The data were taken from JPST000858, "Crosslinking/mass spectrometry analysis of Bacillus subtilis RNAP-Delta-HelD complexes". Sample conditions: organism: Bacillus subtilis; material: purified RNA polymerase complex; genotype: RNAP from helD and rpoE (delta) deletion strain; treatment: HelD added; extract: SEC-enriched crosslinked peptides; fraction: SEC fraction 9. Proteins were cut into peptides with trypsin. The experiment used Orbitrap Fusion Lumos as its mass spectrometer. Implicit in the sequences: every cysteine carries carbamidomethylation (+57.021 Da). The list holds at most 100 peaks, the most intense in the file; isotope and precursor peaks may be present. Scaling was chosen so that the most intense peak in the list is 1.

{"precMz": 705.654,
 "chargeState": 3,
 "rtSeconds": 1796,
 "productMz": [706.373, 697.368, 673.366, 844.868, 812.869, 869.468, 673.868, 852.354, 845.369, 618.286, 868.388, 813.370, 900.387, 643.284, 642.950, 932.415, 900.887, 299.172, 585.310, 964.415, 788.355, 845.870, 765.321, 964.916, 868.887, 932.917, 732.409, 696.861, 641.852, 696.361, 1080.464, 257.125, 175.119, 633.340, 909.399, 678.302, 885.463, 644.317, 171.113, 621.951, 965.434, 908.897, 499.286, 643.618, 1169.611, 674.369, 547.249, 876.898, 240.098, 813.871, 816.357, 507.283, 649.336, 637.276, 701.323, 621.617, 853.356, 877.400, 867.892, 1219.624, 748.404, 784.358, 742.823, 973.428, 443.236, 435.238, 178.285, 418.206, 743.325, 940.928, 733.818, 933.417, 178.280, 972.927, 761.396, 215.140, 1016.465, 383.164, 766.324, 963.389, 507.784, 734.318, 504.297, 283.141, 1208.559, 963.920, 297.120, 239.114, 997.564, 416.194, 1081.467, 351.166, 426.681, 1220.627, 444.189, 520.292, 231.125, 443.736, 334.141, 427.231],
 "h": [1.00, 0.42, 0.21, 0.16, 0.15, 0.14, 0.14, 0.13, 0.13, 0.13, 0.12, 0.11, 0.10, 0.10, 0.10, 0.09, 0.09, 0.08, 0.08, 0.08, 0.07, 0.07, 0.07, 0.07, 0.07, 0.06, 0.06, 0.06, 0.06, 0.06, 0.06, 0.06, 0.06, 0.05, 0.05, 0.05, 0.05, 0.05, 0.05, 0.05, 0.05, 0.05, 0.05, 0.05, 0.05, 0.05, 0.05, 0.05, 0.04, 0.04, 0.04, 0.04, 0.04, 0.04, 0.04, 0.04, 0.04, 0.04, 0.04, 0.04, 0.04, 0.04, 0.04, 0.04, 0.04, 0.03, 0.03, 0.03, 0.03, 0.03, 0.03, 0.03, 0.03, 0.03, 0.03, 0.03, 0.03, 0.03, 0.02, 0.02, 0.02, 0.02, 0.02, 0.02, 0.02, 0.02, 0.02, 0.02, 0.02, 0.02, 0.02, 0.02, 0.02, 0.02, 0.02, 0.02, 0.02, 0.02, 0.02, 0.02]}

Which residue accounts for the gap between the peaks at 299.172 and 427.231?
A gap of 128.059 fits glutamine (Q), residue mass 128.059.

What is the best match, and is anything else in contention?
#1 GIQQGFEM[+15.9949]KDLSM[+15.9949]AENER | 99%

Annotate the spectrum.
[(175.119, "y1+"), (418.206, "y3+"), (547.249, "y4+"), (618.286, "y5+"), (765.321, "y6+"), (383.164, "y6++"), (852.354, "y7+"), (426.681, "y7++"), (965.434, "y8+"), (1080.464, "y9+"), (1208.559, "y10+"), (678.302, "y11++"), (742.823, "y12++"), (816.357, "y13++"), (844.868, "y14++"), (908.897, "y15++"), (972.927, "y16++"), (171.113, "b2+"), (299.172, "b3+"), (427.231, "b4+"), (701.323, "y6-CH4SO+"), (351.166, "y6-CH4SO++"), (788.355, "y7-CH4SO+"), (1016.465, "y9-CH4SO+"), (733.818, "y12-H2O++"), (784.358, "y13-CH4SO++"), (812.869, "y14-CH4SO++"), (876.898, "y15-CH4SO++"), (900.387, "y15-NH3++"), (940.928, "y16-CH4SO++"), (963.920, "y16-H2O++"), (964.415, "y16-NH3++"), (334.141, "int. GFE"), (734.318, "y12-H2O++ M+1"), (743.325, "y12++ M+1"), (766.324, "y6+ M+1"), (813.370, "y14-CH4SO++ M+1"), (813.871, "y14-CH4SO++ M+2"), (845.369, "y14++ M+1"), (845.870, "y14++ M+2"), (853.356, "y7+ M+1"), (877.400, "y15-CH4SO++ M+1"), (900.887, "y15-NH3++ M+1"), (909.399, "y15++ M+1"), (964.916, "y16-NH3++ M+1"), (973.428, "y16++ M+1"), (1081.467, "y9+ M+1")]

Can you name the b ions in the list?
b2, b3 and b4.

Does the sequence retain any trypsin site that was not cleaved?
Missed cleavage count: 1; located after K9.